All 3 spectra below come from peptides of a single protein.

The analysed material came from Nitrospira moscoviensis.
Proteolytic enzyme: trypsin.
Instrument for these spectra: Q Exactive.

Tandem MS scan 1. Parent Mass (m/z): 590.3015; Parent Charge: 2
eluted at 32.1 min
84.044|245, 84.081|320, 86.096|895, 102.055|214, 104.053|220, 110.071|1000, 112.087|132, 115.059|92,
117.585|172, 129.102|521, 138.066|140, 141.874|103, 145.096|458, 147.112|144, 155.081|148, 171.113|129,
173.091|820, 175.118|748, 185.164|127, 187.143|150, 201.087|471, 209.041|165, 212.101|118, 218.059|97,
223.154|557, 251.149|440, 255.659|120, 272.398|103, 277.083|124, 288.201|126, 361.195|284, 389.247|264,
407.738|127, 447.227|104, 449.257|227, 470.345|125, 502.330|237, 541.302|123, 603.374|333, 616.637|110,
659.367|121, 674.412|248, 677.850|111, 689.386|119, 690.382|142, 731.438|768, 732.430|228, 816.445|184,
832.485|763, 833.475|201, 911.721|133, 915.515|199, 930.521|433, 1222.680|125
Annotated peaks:
86.096: immonium L/I
173.091: a2
731.438: y7
832.485: y8
175.118: y1
201.087: b2
603.374: y5
389.247: y3
674.412: y6
84.044: immonium E-H2O
502.330: y4
104.053: immonium M
102.055: immonium E
915.515: y9-CH4SO
112.087: immonium R-NH3
407.738: y8-H2O 2+
288.201: y2
277.083: internal EM(+15.99)
Interpretation: AEM(+15.99)TGATLTLR (prob. 99%)

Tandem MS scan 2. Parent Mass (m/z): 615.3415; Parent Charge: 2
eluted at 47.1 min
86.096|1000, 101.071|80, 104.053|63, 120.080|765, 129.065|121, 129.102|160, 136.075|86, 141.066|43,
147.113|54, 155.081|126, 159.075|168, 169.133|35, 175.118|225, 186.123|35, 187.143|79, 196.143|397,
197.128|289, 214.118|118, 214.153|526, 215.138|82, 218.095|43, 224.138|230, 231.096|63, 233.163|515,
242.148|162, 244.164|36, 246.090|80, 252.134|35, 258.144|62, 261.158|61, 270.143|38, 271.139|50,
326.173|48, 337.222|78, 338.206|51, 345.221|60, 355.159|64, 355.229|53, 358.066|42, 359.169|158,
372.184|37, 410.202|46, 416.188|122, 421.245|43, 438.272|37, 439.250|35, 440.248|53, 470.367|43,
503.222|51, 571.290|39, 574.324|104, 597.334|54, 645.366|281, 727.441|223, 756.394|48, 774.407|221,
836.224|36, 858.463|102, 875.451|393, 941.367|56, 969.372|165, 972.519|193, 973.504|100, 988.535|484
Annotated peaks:
86.096: immonium L/I
214.153: a2
988.535: y9
875.451: y8
197.128: internal LT-H2O
645.366: y6
224.138: b2-H2O
175.118: y1
774.407: y7
242.148: b2
574.324: y5
215.138: internal LT
101.071: a1
187.143: internal LT-CO
337.222: b3-H2O
231.096: internal TE
345.221: y3
355.229: b3
338.206: b3-NH3
756.394: y7-H2O
438.272: b4-H2O
439.250: b4-NH3
Interpretation: QILTEATQGLR (prob. 99%)

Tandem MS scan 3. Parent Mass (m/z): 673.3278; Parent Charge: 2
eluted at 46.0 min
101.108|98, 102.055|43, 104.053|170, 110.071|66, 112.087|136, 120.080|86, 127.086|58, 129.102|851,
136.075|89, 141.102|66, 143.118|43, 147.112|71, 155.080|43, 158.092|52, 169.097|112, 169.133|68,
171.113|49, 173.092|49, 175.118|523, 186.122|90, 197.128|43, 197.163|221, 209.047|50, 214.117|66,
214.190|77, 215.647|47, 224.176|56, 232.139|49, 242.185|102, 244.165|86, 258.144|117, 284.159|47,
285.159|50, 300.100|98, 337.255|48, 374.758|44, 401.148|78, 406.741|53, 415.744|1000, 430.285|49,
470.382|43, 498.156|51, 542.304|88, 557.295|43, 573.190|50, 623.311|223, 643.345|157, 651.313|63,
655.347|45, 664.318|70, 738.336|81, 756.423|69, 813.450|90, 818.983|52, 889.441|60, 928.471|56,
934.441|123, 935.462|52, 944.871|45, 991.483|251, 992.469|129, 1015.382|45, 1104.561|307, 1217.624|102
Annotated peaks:
415.744: y7 2+
175.118: y1
104.053: immonium M
643.345: y5-NH3
112.087: immonium R-NH3
300.100: b3
813.450: y7-NH3
542.304: y4-NH3
401.148: b4
664.318: precursor-H2O 2+
928.471: y8-NH3
406.741: y7-H2O 2+
158.092: y1-NH3
498.156: b5-H2O
573.190: b6
430.285: y3
102.055: immonium E
Interpretation: (-17.03)-QGMTDGLTEVRR (prob. 99%)
Apparently also in the isolation window: KILGPVDAVYDR (2+, m/z 673.37): b2 242.185, y5 623.311, y6 738.336, y9 991.483, y10 1104.561

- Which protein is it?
  Uncharacterized protein (NITMOv2_4420, A0A0K2GIM0).

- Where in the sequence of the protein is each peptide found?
  QILTEATQGLR (11-21), AEMTGATLTLR (22-32), QGMTDGLTEVRR (44-55).

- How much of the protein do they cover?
  They cover 14% of the protein, 34 of its 250 residues.